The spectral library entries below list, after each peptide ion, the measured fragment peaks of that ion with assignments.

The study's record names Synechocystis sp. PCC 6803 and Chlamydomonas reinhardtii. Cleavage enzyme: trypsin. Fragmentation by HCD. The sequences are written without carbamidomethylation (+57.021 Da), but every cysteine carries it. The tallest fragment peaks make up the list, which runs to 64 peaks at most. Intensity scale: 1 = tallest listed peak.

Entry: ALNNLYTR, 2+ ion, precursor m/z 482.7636
125.859 0.056
130.104 0.051
136.075 0.070 <Imm-Y>
150.867 0.060
157.133 0.699 <a2>
175.119 0.137 <y1>
185.129 0.288 <b2>
201.672 0.068
219.508 0.060
226.267 0.527
226.283 0.465
228.133 0.084 <int(LN)>
247.255 0.059
276.166 0.156 <y2>
346.223 0.064
439.229 0.301 <y3>
515.950 0.070
518.451 0.072
552.312 0.197 <y4>
610.304 0.066
666.355 0.324 <y5>
725.805 0.060
741.993 0.065
746.343 0.104
763.369 0.143 <y6-NH3>
780.398 1.000 <y6>
791.364 0.073
904.447 0.081
Assignment confidence: high

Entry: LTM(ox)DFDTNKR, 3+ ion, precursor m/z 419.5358
122.917 0.157
129.102 0.306
136.075 0.230
163.693 0.168
174.026 0.165
185.091 0.193
185.165 0.171
226.268 1.000
226.284 0.597
364.652 0.165
489.735 0.142 <y8-CH4SO++>
518.302 0.368 <y4>
521.735 0.219 <y8++>
522.805 0.503
566.049 0.181
617.756 0.172
633.330 0.414 <y5>
780.397 0.364 <y6>
895.423 0.465 <y7>
922.093 0.205
1103.186 0.173
Assignment confidence: high

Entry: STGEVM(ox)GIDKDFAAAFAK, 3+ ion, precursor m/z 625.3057
120.081 0.400 <Imm-F>
129.102 0.280 <y1-H2O>
130.086 0.117 <y1-NH3>
132.570 0.061
143.081 0.642 <int(AA)>
147.113 0.327 <y1>
159.076 0.137 <int(TG)>
161.092 0.712 <a2>
171.076 0.166 <b2-H2O>
187.071 0.185 <int(GE)>
189.087 0.459 <b2>
207.018 0.058
218.150 0.312 <y2>
225.655 0.060
226.275 1.000
228.098 0.148 <b3-H2O>
286.140 0.129 <int(GEV)>
288.119 0.095 <int(TGE)>
365.217 0.283 <y3>
433.172 0.087 <int(GEVM(ox))>
436.254 0.146 <y4>
507.292 0.135 <y5>
536.415 0.068
578.328 0.177 <y6>
616.779 0.080
627.327 0.088 <y12++>
648.296 0.113
668.847 0.109 <y13-CH4SO++>
700.845 0.257 <y13++>
718.381 0.170 <y14-CH4SO++>
725.398 0.175 <y7>
750.380 0.197 <y14++>
750.884 0.214 <y14++ isotope>
782.902 0.086
806.343 0.070
811.414 0.337 <y16-CH4SO++>
812.407 0.082
840.423 0.116 <y8>
843.410 0.381 <y16++>
866.400 0.076
968.513 0.100 <y9>
1083.541 0.321 <y10>
1208.200 0.071
1253.654 0.172 <y12>
1763.282 0.073
Assignment confidence: high

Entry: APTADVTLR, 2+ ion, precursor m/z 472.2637
139.013 0.093
141.102 0.169 <a2>
149.784 0.115
171.112 0.126
226.264 0.251
226.280 1.000
252.844 0.103
436.745 0.130 <y8++>
464.924 0.117
488.318 0.167 <y4>
567.768 0.095
602.234 0.102
603.345 0.315 <y5>
674.383 0.494 <y6>
775.426 0.733 <y7>
Assignment confidence: high